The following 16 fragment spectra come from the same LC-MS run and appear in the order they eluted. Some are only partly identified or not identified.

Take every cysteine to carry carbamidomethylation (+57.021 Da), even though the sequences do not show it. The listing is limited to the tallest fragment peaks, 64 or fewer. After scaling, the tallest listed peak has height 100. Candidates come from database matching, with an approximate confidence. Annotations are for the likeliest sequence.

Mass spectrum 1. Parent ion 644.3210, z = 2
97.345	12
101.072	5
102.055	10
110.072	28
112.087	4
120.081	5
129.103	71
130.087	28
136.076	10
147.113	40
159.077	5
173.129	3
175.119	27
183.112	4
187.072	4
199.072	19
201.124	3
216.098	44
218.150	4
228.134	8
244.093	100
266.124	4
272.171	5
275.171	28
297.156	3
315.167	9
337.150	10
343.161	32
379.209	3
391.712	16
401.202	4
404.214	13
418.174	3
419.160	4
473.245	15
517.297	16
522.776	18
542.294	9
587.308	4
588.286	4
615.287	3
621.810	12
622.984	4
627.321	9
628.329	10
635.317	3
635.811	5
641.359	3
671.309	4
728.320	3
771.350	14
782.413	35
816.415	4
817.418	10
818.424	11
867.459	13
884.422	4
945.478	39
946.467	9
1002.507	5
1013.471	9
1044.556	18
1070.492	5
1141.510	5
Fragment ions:
101.07,imm. Q
102.06,imm. E
112.09,imm. R-NH3
129.10,y1-H2O
130.09,y1-NH3
147.11,y1
275.17,y2
404.21,y3
517.30,y4
635.32,p-H2O 2+
635.81,p-NH3 2+
771.35,b7
884.42,b8
1013.47,b9
Peptide call: [-17.0265]-QAGM[+15.9949]ERVLEQK
Probability: 50%
Next best: none

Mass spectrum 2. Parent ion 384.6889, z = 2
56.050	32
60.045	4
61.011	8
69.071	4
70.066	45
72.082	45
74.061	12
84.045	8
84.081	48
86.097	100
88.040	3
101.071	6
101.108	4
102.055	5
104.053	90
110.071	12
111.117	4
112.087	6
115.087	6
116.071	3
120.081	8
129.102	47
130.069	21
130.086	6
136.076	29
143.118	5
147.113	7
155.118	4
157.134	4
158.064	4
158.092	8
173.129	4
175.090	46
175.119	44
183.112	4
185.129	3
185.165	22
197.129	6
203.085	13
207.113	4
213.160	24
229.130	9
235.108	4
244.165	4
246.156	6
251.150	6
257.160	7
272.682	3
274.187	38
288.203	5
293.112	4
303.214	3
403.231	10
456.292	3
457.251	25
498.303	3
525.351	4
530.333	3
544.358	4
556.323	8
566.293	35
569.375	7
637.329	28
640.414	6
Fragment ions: none
Peptide call: unknown

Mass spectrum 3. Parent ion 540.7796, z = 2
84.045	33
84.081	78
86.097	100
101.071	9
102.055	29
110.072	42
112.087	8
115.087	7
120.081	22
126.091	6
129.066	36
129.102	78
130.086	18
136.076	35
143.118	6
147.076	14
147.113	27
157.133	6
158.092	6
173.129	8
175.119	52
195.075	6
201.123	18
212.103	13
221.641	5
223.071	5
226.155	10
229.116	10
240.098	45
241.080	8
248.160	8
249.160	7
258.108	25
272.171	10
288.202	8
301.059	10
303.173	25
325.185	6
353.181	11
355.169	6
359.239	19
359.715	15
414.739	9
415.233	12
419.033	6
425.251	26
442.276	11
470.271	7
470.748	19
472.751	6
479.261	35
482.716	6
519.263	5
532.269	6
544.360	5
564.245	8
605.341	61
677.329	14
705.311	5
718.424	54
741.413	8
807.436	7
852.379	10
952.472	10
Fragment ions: none
Peptide call: none found

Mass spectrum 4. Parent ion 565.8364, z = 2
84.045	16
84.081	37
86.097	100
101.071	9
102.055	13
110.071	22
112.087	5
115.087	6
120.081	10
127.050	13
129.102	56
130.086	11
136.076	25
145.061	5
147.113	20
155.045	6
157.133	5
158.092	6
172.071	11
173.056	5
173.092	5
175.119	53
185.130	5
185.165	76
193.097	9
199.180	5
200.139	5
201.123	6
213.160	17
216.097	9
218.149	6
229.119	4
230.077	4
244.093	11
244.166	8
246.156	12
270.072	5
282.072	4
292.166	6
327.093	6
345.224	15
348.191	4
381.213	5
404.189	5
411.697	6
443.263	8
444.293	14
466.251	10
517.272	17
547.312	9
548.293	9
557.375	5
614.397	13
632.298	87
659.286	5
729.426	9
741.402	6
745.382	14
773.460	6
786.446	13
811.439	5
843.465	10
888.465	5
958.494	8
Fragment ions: none
Peptide call: none found

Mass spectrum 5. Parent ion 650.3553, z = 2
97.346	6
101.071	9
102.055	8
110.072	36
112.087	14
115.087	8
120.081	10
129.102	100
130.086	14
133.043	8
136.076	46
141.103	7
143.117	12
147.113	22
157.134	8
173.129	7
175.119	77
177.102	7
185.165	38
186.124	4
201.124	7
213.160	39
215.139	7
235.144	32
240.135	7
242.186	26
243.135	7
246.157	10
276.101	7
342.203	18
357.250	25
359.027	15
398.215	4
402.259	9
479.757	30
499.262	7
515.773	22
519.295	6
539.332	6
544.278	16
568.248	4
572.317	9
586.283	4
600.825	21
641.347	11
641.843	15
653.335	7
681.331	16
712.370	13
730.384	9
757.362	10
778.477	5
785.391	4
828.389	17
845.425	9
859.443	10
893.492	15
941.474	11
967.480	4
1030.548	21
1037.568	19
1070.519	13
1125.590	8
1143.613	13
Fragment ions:
102.06,imm. E
112.09,imm. R-NH3
175.12,y1
185.17,a2
213.16,b2
342.20,b3
402.26,y3
479.76,y8 2+
544.28,y9 2+
600.83,y10 2+
641.35,p-H2O 2+
641.84,p-NH3 2+
757.36,y6-NH3
828.39,y7-NH3
845.43,y7
941.47,y8-NH3
1070.52,y9-NH3
1125.59,b10
Peptide call: VLELANEEARR
Probability: 95%
Next best: none
Modifications: none
Calculated monoisotopic mass: 1298.6943 Da

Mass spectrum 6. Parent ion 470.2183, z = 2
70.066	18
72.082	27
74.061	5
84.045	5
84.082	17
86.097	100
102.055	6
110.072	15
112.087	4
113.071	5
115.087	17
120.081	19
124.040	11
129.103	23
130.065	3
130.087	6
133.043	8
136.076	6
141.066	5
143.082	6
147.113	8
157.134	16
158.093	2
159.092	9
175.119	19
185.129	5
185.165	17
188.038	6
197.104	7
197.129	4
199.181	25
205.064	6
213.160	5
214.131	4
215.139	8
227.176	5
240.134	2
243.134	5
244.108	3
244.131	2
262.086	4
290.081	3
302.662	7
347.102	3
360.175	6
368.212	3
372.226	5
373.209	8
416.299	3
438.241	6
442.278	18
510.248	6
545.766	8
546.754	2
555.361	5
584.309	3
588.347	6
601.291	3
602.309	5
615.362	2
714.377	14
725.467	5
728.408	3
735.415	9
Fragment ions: none
Peptide call: no reliable match

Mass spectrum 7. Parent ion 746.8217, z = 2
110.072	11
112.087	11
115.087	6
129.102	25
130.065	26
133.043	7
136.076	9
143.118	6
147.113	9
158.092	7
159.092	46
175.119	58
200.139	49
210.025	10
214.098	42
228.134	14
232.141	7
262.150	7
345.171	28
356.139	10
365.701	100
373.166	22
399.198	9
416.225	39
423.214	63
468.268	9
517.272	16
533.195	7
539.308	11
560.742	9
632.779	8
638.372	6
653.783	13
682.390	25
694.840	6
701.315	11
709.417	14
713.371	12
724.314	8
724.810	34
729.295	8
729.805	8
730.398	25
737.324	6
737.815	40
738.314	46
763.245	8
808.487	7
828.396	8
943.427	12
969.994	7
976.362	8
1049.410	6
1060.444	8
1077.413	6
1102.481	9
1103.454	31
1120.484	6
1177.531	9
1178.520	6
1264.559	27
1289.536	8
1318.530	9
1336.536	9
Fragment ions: none
Peptide call: unassigned

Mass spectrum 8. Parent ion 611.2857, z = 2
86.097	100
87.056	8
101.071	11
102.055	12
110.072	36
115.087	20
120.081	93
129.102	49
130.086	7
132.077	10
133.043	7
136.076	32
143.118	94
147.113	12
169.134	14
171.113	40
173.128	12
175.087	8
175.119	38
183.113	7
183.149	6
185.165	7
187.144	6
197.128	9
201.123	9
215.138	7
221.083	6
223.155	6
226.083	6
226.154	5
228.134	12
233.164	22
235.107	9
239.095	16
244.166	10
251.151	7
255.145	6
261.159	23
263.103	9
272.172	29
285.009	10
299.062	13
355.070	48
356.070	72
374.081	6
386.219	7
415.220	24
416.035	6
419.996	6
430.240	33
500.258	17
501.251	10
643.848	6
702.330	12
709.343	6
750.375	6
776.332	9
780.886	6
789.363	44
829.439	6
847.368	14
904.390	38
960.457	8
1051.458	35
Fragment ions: none
Peptide call: no confident match

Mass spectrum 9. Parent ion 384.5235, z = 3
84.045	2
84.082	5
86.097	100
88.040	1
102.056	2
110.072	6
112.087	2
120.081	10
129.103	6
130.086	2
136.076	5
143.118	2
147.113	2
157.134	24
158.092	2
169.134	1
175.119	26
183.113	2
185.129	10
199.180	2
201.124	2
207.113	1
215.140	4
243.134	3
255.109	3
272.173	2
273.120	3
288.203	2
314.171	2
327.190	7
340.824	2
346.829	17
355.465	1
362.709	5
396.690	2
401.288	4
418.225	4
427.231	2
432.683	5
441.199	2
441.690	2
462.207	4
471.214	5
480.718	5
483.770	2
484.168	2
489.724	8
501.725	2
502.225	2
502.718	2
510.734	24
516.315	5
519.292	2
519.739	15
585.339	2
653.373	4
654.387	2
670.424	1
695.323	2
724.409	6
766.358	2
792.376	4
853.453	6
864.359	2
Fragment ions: none
Peptide call: not identified

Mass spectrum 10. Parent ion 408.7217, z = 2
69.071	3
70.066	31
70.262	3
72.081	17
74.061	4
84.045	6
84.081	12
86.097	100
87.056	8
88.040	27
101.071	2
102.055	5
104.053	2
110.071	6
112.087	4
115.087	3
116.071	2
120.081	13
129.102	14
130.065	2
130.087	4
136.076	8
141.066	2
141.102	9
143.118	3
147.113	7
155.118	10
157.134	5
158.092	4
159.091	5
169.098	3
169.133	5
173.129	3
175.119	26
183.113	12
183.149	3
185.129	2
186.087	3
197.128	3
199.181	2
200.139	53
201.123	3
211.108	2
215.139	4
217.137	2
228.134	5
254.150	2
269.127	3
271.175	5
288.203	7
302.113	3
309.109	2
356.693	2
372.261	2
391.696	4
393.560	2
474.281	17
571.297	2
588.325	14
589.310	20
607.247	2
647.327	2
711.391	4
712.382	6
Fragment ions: none
Peptide call: not identified

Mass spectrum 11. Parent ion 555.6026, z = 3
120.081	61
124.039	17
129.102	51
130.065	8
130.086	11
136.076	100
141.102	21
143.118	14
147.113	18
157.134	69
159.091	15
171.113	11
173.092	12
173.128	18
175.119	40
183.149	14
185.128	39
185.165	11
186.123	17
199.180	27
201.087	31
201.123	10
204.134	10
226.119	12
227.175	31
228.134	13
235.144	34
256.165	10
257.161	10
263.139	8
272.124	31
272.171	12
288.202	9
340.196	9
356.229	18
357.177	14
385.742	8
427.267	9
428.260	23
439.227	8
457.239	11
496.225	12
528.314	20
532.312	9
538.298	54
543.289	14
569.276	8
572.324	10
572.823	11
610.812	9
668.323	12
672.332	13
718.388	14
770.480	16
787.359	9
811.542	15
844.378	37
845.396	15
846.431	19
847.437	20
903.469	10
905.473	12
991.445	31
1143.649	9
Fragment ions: none
Peptide call: none found

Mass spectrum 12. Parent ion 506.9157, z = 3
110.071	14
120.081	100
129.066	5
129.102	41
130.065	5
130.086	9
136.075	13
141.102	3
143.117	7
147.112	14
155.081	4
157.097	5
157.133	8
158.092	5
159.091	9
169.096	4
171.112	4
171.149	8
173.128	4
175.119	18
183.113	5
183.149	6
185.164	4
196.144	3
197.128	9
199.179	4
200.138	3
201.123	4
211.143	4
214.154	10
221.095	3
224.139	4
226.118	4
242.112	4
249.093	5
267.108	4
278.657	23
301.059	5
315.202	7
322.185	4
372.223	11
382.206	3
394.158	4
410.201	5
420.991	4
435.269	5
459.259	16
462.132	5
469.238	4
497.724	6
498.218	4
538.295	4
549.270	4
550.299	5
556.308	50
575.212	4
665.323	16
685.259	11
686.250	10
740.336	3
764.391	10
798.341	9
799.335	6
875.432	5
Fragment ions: none
Peptide call: unassigned

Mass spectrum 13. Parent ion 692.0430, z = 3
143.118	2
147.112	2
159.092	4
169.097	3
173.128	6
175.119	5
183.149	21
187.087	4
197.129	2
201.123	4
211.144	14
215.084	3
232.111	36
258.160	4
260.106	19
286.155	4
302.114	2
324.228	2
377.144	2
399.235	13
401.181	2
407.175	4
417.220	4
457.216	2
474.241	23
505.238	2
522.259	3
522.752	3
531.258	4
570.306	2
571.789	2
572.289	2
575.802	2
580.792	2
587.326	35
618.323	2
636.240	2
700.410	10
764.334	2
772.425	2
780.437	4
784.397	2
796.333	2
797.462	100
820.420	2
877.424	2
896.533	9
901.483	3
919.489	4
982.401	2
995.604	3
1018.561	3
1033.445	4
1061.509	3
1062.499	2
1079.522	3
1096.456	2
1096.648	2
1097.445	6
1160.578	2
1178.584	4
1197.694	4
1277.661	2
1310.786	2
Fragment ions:
173.13,internal TV-CO
175.12,y1
183.15,internal PI-CO
197.13,internal VP
201.12,internal TV
211.14,internal PI
232.11,a2
260.11,b2
324.23,internal PII
399.24,y8 2+
407.18,b3
417.22,y4
457.22,y5-NH3
474.24,y5
531.26,b9-NH3 2+
580.79,b10-NH3 2+
587.33,y6
700.41,y7
780.44,y8-NH3
797.46,y8
896.53,y9
995.60,y10
1061.51,b9-NH3
1096.65,y11
1160.58,b10-NH3
1197.69,y12
1310.79,y13
Peptide call: CVFNNKLTTVVPIIGGGQR at M+1
Probability: 90%
Next best: none
Modifications: only the fixed ones
Calculated monoisotopic mass: 2072.1201 Da

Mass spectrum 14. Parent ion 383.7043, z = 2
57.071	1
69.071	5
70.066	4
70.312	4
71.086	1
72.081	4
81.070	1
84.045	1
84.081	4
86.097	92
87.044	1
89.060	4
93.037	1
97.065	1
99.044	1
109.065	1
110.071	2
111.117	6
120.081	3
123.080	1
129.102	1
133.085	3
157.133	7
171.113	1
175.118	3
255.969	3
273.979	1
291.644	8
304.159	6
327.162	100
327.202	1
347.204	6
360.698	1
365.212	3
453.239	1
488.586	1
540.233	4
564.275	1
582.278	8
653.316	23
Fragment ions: none
Peptide call: none found

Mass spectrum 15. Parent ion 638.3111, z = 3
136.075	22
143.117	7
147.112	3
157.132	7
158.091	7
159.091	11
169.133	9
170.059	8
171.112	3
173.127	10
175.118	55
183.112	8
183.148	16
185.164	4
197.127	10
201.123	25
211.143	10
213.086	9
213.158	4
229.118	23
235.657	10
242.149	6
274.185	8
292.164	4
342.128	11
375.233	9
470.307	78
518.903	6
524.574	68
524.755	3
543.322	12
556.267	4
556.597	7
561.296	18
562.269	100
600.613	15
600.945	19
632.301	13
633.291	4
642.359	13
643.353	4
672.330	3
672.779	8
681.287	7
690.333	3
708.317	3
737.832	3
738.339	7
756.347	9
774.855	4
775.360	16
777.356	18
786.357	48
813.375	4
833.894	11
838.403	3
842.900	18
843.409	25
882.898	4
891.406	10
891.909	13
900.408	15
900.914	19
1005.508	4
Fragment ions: none
Peptide call: unidentified

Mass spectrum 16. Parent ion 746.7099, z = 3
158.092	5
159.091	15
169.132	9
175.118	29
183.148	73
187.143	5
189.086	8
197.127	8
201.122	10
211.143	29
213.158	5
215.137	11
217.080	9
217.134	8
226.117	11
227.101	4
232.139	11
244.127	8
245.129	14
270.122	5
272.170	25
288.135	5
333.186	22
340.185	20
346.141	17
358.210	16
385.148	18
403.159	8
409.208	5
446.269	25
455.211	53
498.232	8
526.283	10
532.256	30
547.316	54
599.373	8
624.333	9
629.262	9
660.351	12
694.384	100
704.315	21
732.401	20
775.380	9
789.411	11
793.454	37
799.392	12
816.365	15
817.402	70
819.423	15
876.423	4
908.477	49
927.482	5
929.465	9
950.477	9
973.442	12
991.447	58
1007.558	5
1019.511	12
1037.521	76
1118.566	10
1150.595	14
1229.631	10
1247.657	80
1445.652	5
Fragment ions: none
Peptide call: unidentified

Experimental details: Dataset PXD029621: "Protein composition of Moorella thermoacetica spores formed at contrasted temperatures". Sample: Moorella thermoacetica ATCC 39073. Recorded for this sample: strain: ATCC 39073; material: spores; treatment: sporulation at 55 °C; medium: meat liver agar; extract: total spore protein extract. Protein digestion was performed with trypsin. Measured on Exactive Plus (HCD).